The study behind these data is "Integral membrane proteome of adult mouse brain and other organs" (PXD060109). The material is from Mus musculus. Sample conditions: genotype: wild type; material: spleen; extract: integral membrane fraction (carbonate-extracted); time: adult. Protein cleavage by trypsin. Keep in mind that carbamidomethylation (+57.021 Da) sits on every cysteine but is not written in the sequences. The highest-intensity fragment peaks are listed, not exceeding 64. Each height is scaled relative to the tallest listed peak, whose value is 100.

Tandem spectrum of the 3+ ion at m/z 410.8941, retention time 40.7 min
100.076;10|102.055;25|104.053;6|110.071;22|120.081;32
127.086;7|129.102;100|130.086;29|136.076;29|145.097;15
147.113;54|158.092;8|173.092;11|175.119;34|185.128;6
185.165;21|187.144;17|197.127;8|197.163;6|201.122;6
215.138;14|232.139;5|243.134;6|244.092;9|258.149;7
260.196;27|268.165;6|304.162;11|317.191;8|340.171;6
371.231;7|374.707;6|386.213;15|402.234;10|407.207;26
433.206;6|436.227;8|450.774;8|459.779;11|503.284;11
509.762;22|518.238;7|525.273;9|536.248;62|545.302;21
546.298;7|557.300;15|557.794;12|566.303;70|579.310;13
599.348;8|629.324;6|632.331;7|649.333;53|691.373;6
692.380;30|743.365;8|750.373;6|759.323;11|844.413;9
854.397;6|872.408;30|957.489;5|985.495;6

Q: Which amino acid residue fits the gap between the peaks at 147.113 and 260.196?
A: Observed 113.083, residue mass 113.084, matched to leucine or isoleucine (L/I).

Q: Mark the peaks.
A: 147.113 [y1+ +K] | 260.196 [y2+ +L] | 503.284 [y4+ +NE] | 632.331 [y5+ +E] | 509.762 [y8++ +RET] | 566.303 [y9++ +L] | 599.348 [b5+] | 129.102 [y1-H2O+] | 130.086 [y1-NH3+] | 371.231 [y3-H2O+] | 844.413 [y7-H2O+] | 557.300 [y9-H2O++] | 557.794 [y9-NH3++] | 185.165 [a2+] | 102.055 [imm E]

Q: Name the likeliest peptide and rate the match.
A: VLRETENELK, probability 99%